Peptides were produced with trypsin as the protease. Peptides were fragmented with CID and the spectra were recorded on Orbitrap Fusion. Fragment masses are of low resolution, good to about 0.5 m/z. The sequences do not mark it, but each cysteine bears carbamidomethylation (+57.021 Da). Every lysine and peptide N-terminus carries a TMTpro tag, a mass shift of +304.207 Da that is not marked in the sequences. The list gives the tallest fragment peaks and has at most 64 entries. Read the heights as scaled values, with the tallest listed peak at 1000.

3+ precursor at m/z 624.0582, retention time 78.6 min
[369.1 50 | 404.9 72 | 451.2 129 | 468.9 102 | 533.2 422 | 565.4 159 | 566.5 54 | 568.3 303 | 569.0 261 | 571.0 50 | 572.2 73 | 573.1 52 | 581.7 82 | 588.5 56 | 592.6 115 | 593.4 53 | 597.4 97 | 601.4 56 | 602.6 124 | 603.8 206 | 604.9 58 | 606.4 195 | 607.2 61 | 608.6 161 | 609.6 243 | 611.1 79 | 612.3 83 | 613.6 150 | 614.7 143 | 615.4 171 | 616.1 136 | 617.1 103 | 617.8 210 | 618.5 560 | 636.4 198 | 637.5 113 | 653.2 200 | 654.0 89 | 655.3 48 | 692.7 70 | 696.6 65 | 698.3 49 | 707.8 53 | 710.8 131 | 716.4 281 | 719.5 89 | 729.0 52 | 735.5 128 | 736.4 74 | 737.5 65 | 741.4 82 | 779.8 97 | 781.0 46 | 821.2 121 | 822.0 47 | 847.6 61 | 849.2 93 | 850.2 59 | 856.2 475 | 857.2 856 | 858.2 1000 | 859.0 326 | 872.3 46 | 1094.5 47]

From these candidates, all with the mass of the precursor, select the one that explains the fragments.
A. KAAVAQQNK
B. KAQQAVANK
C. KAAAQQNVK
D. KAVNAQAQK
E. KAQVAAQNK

B, which is KAQQAVANK.

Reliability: secure
What each peak is:
404.9 b2^2
451.2 y1
468.9 b3^2
533.2 b4^2
565.4 y2
566.5 y2 M+1
568.3 b5^2
617.8 b6^2
636.4 y3
710.8 b8^2
735.5 y4
736.4 y4 M+1